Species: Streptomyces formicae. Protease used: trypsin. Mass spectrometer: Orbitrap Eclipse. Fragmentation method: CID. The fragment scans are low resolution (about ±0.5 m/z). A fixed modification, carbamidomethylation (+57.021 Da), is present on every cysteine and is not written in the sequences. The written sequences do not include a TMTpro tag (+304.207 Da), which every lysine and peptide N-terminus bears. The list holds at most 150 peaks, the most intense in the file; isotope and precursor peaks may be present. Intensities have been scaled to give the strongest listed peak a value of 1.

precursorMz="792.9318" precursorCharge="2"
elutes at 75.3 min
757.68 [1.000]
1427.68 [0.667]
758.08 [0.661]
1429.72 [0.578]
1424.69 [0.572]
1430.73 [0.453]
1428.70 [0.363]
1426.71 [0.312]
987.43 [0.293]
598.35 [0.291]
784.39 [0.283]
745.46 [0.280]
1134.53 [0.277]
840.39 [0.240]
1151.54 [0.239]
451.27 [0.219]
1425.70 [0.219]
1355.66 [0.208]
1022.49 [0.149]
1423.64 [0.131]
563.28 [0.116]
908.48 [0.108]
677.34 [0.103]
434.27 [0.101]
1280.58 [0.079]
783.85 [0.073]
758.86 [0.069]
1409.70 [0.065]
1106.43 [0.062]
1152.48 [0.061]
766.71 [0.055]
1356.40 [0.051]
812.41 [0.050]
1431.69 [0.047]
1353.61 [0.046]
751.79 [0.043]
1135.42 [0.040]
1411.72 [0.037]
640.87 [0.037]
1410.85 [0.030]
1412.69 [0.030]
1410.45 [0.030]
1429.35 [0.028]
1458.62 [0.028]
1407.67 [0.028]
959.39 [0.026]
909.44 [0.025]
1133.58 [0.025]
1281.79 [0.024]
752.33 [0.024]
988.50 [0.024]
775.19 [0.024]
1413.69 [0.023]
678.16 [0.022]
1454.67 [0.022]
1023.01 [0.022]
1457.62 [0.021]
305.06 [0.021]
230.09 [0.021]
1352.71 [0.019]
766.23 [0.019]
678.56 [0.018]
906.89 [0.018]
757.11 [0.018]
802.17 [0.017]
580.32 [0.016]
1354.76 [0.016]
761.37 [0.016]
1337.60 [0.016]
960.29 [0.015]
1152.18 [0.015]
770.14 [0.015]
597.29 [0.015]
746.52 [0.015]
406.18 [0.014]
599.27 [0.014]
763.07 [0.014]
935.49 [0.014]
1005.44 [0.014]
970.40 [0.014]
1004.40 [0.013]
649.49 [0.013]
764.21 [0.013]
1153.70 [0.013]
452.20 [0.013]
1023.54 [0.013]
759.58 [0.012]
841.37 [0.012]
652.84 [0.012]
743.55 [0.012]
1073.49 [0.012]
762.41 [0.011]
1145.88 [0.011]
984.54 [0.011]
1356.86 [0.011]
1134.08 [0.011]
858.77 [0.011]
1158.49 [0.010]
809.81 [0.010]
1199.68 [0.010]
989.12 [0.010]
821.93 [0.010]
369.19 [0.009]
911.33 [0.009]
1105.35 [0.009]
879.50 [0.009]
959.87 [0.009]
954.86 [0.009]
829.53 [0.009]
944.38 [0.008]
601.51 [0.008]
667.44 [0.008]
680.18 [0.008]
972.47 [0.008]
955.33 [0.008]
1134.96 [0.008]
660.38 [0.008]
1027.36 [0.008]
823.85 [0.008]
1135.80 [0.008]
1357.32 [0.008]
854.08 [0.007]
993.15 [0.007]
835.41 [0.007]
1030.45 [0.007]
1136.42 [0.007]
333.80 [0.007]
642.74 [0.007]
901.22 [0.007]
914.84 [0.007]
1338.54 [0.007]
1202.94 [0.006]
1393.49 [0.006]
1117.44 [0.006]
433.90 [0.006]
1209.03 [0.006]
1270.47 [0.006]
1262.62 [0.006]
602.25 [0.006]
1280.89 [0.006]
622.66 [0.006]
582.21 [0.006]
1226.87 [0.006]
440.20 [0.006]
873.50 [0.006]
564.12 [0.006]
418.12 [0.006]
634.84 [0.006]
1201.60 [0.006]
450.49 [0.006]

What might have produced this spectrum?
EENYFFK
Confidence: very strong

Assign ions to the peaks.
[(451.27, "y1"), (598.35, "y2"), (745.46, "y3"), (908.48, "y4"), (1022.49, "y5"), (1151.54, "y6"), (434.27, "b1"), (563.28, "b2"), (677.34, "b3"), (840.39, "b4"), (987.43, "b5"), (1134.53, "b6"), (1133.58, "y6-H2O"), (812.41, "a4"), (959.39, "a5"), (1106.43, "a6"), (783.85, "parent-H2O++"), (452.20, "y1 isotope"), (564.12, "b2 isotope"), (599.27, "y2 isotope"), (678.16, "b3 isotope"), (746.52, "y3 isotope"), (841.37, "b4 isotope"), (909.44, "y4 isotope"), (988.50, "b5 isotope")]

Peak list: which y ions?
y1, y2, y3, y4, y5 and y6.

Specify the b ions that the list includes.
b1, b2, b3, b4, b5 and b6.

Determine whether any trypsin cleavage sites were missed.
No.

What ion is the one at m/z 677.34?
At m/z 677.34 the ion is b3, which denotes the first 3 residues (EEN), charge 1+.